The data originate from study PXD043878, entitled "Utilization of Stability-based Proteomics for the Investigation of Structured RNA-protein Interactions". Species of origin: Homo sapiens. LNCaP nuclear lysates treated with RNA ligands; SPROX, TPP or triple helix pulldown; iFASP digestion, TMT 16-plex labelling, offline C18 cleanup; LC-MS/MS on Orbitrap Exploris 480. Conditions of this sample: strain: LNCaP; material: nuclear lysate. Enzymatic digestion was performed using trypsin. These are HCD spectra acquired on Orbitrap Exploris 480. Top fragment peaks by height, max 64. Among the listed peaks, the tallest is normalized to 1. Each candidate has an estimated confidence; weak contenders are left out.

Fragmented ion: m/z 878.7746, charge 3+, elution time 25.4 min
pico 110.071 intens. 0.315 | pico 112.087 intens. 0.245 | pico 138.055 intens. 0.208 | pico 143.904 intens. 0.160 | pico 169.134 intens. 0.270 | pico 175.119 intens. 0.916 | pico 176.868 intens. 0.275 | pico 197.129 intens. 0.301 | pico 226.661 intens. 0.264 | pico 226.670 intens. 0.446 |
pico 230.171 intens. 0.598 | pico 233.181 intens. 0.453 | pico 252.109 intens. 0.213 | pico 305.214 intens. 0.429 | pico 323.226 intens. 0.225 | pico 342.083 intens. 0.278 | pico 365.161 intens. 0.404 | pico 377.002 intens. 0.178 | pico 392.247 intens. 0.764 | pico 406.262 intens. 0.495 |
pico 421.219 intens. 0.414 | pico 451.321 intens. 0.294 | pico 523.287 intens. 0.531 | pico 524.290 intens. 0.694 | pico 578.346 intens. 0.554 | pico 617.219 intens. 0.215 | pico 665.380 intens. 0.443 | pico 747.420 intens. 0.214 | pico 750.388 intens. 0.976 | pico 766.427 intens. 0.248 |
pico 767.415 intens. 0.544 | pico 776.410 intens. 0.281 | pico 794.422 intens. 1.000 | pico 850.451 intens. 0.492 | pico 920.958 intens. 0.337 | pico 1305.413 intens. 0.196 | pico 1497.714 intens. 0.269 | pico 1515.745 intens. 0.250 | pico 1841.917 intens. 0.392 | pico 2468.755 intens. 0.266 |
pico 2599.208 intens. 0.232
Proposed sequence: (+304.21)-TTASEPVEQSEATSK(+304.21)DCSR [highly likely]
Calculated monoisotopic mass: 2633.3100 Da
Error: -3.0 ppm
Explained intensity: 34%
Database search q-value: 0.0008
From protein: Pre-mRNA-splicing regulator WTAP (WTAP, Q15007)
Position in protein: 254-272
Protein's organism: Homo sapiens
Order taken from the database: T2-A3, P6-E8, Q9-D16, C17-S18
Peaks accounted for:
pico 110.071 intens. 0.315 (none) | pico 112.087 intens. 0.245 (immonium R-NH3) | pico 138.055 intens. 0.208 (none) | pico 143.904 intens. 0.160 (none) | pico 169.134 intens. 0.270 (none) | pico 175.119 intens. 0.916 (y1) | pico 176.868 intens. 0.275 (none) | pico 197.129 intens. 0.301 (none) | pico 226.661 intens. 0.264 (none) | pico 226.670 intens. 0.446 (none) |
pico 230.171 intens. 0.598 (none) | pico 233.181 intens. 0.453 (none) | pico 252.109 intens. 0.213 (none) | pico 305.214 intens. 0.429 (tag ion) | pico 323.226 intens. 0.225 (none) | pico 342.083 intens. 0.278 (none) | pico 365.161 intens. 0.404 (y3) | pico 377.002 intens. 0.178 (none) | pico 392.247 intens. 0.764 (none) | pico 406.262 intens. 0.495 (b1) |
pico 421.219 intens. 0.414 (none) | pico 451.321 intens. 0.294 (none) | pico 523.287 intens. 0.531 (none) | pico 524.290 intens. 0.694 (none) | pico 578.346 intens. 0.554 (b3) | pico 617.219 intens. 0.215 (none) | pico 665.380 intens. 0.443 (b4) | pico 747.420 intens. 0.214 (none) | pico 750.388 intens. 0.976 (none) | pico 766.427 intens. 0.248 (a5) |
pico 767.415 intens. 0.544 (none) | pico 776.410 intens. 0.281 (b5-H2O) | pico 794.422 intens. 1.000 (b5) | pico 850.451 intens. 0.492 (none) | pico 920.958 intens. 0.337 (y14++) | pico 1305.413 intens. 0.196 (none) | pico 1497.714 intens. 0.269 (none) | pico 1515.745 intens. 0.250 (y11) | pico 1841.917 intens. 0.392 (none) | pico 2468.755 intens. 0.266 (none) |
pico 2599.208 intens. 0.232 (none)